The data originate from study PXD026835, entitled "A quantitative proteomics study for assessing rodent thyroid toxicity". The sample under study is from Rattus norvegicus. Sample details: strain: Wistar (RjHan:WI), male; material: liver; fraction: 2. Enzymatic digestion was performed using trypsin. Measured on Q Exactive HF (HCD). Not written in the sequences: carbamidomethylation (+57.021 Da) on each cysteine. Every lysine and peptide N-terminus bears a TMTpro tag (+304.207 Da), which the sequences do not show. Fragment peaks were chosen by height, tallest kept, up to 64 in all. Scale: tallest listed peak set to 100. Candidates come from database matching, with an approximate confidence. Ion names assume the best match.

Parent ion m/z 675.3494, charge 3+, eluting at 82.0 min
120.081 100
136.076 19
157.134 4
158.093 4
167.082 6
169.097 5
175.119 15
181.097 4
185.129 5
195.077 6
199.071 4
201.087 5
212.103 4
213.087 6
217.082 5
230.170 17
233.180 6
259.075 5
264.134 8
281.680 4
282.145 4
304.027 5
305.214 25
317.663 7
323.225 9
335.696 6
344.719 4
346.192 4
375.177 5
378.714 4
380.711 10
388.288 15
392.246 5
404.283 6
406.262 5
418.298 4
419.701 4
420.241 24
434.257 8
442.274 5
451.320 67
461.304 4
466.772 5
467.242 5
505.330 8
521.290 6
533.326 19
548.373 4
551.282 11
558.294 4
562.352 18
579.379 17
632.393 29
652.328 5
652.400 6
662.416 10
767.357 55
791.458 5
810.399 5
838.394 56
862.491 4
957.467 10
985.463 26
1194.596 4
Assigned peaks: 451.320 y1, 579.379 y2, 420.241 b1, 551.282 b2, 652.328 b3, 767.357 b4, 838.394 b5, 985.463 b6, 562.352 y2-NH3, 281.680 y2-NH3(2+), 662.416 y3-CH4SO, 791.458 y4-CH4SO, 862.491 y5-CH4SO, 392.246 a1, 810.399 a5, 957.467 a6, 157.134 int(LA-CO), 185.129 int(LA), 199.071 int(TD-H2O), 201.087 int(AE), 217.082 int(TD), 120.081 immonium F, 305.214 tag ion
Leading candidate: DMTDAFLAEM[Oxidation]QK
Reliability: near certain
Calculated monoisotopic mass: 2023.0251 Da; Precursor mass error: +0.6 ppm; Matched intensity: 60%; Bond coverage: 8 of 11; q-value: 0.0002; Residues whose order the peaks leave open: L7-M10